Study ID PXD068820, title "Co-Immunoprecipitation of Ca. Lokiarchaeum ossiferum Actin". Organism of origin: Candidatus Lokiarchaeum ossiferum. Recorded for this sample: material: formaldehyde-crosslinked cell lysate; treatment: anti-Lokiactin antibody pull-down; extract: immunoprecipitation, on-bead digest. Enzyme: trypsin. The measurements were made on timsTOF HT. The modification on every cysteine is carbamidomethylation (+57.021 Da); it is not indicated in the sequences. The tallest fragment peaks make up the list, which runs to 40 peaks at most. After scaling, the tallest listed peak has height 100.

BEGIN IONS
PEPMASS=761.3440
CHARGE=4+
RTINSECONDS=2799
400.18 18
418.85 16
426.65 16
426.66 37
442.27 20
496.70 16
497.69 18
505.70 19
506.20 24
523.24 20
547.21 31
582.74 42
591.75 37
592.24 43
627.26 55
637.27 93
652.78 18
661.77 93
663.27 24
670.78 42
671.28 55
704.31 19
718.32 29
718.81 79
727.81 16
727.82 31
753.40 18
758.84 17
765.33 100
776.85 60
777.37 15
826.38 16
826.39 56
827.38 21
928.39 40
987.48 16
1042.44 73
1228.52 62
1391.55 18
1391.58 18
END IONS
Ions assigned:
y4: 523.24
y5: 637.27
y6: 765.33
y7: 928.39
y8: 1042.44
y9: 1228.52
y10: 1391.58
b4: 506.20
b8++: 426.66
b10++: 505.70
b12++: 591.75
b13++: 627.26
b14++: 670.78
b16++: 776.85
b17++: 826.39
b10-H2O++: 496.70
b11-H2O++: 547.21
b12-H2O++: 582.74
b14-H2O++: 661.77
b15-H2O++: 718.32
b14++ iso1: 671.28
Peptide candidates:
1) AHHCGMGTASTAASIVVYWNYQNSTCR - 99%
Modifications: only the fixed ones
Calculated monoisotopic mass: 3041.3331 Da
Explained intensity: 69%
Bonds covered: 14 of 26
Protein match: Protease 1 (P15636)
Species: Achromobacter lyticus
Cleavage: one end was not made by the enzyme